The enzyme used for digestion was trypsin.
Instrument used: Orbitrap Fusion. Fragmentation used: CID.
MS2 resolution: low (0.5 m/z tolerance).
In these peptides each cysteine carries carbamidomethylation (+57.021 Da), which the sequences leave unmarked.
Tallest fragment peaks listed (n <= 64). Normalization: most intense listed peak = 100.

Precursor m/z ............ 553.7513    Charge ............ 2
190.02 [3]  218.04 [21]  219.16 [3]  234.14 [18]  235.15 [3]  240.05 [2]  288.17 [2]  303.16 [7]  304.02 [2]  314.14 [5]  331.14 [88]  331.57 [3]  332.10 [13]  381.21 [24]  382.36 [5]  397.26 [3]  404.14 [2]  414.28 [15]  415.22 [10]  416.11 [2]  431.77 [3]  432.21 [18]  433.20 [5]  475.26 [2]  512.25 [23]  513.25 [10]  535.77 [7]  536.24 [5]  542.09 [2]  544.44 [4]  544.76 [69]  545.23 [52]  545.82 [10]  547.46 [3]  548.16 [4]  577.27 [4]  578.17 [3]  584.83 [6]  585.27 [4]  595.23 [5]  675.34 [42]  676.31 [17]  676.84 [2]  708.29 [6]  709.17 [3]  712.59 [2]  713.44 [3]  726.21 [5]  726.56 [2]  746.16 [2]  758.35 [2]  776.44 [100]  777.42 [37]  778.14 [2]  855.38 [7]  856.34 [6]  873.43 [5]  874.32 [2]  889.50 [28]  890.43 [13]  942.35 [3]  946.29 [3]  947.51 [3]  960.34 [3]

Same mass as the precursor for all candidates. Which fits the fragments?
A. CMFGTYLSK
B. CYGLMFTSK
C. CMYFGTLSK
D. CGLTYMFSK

Final answer: D, CGLTYMFSK. Looking at matched b and y ions, we get 4 for A, 6 for B, 4 for C and 14 for D.

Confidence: secure
Fragment matches:
| m/z | ion |
|---|---|
| 776.44 | y6 |
| 331.14 | b3 |
| 544.76 | precursor-H2O++ |
| 675.34 | y5 |
| 777.42 | y6 iso1 |
| 889.50 | y7 |
| 381.21 | y3 |
| 512.25 | y4 |
| 218.04 | b2 |
| 432.21 | b4 |
| 234.14 | y2 |
| 676.31 | y5 iso1 |
| 414.28 | b4-H2O |
| 890.43 | y7 iso1 |
| 513.25 | y4 iso1 |
| 855.38 | b7-H2O |
| 303.16 | a3 |
| 708.29 | b6-H2O |
| 873.43 | b7 |
| 726.21 | b6 |
| 382.36 | y3 iso1 |
| 433.20 | b4 iso1 |
| 595.23 | b5 |
| 577.27 | b5-H2O |
| 190.02 | a2 |
| 709.17 | b6-H2O iso1 |
| 942.35 | b8-H2O |
| 960.34 | b8 |
| 874.32 | b7 iso1 |
| 758.35 | y6-H2O |